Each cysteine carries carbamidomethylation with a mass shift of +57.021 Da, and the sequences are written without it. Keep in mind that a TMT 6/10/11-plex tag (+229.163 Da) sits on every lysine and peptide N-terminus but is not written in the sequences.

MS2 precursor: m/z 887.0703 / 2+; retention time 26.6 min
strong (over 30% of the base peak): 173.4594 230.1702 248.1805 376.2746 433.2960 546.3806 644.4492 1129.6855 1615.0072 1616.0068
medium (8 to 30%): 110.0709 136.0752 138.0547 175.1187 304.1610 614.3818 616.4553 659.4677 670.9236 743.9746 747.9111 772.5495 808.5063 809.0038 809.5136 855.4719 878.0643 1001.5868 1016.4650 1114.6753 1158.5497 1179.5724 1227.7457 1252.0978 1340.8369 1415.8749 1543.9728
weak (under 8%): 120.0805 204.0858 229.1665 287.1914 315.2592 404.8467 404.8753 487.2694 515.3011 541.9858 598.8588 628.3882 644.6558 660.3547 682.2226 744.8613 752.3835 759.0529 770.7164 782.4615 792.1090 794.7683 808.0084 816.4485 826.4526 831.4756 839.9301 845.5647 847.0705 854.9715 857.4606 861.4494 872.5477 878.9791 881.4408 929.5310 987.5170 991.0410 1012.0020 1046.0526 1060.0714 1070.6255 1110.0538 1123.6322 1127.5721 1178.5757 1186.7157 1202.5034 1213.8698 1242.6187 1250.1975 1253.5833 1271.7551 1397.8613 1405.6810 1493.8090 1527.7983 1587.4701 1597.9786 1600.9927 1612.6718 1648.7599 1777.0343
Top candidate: GKPMELIIGK
Estimated probability: 0.99
Mods: only the fixed ones
Molecular formula: C73[13C]12H148N15[15N]3O19S
Mass error: +3.3 ppm
Share of listed intensity explained: 40%
Bond coverage: 8 of 9
Taxon: Homo sapiens
Observed mass: 1772.126 Da
Order taken from the database: P3-M4
Labelled peaks: 376.2746 (y1); 433.2960 (y2); 546.3806 (y3); 659.4677 (y4); 772.5495 (y5); 1129.6855 (y8); 743.9746 (y9++); 287.1914 (b1); 644.4492 (b2); 872.5477 (b4); 1001.5868 (b5); 1114.6753 (b6); 1227.7457 (b7); 614.3818 (b7++); 1340.8369 (b8); 670.9236 (b8++); 1397.8613 (b9); 616.4553 (a2); 878.0643 (p-H2O++); 230.1702 (tag ion)

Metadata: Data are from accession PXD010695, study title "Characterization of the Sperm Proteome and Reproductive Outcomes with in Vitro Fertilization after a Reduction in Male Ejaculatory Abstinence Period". The origin of the sample is Homo sapiens. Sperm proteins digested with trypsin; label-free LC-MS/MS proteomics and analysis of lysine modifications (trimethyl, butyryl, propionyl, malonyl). Conditions of this sample: material: sperm from semen; clinical group: normal. Enzyme used for proteolysis: trypsin. Instrument used: Orbitrap Fusion. Fragmentation used: HCD.